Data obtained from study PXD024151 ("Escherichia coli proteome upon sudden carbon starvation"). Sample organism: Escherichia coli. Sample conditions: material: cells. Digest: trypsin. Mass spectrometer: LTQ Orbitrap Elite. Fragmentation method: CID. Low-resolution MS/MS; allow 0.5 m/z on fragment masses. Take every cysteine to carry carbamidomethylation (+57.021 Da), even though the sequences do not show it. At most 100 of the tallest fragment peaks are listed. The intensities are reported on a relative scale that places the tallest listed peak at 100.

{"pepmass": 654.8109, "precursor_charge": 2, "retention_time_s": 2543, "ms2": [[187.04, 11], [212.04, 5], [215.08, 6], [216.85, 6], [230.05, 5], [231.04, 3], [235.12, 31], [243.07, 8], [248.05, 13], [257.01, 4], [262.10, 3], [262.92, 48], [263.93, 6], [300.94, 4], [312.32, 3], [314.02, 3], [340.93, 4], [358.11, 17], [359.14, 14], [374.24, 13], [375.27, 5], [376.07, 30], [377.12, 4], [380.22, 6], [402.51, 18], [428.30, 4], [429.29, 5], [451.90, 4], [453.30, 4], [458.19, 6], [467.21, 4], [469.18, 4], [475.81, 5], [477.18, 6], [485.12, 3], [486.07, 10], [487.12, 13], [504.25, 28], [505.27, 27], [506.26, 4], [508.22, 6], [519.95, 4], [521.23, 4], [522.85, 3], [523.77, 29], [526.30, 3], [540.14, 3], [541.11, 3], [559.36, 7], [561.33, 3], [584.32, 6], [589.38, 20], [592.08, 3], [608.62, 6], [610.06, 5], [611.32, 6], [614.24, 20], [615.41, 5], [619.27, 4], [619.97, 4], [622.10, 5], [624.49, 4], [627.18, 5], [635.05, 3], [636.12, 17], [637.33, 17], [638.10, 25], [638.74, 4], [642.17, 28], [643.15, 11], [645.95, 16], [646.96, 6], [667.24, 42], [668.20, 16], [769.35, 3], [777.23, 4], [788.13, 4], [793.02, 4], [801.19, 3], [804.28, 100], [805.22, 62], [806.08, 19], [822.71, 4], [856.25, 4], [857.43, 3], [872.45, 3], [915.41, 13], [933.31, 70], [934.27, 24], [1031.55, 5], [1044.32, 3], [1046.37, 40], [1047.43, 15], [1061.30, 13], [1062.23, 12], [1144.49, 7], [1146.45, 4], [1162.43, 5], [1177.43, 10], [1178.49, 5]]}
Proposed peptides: {"MMLEHYQQTK": "very strong, 99%"}
Calculated monoisotopic mass: 1307.6002 Da
Mass error: +5.4 ppm
Share of listed intensity explained: 57%
Cleavages seen: 8 of 9
Taxon: Escherichia coli
Measured neutral mass: 1307.607 Da
Fragment matches: y2-H2O 230.05 | a2 235.12 | y2 248.05 | b2 262.92 | y3-H2O or b3-H2O 358.11 | b3 or y3 376.07 | y6(2+) 402.51 | a4 477.18 | b4-H2O or y4-NH3 487.12 | y4 504.25 | y8(2+) 523.77 | y9(2+) 589.38 | b5 642.17 | b5 isotope 643.15 | parent-H2O(2+) 645.95 | y5 667.24 | y5 isotope 668.20 | a6 777.23 | y6 804.28 | y7-H2O or b7-H2O 915.41 | y7 933.31 | y7 isotope 934.27 | b8-NH3 1044.32 | y8 1046.37 | y8 isotope 1047.43 | b8 1061.30 | b9 1162.43 | y9 1177.43 | y9 isotope 1178.49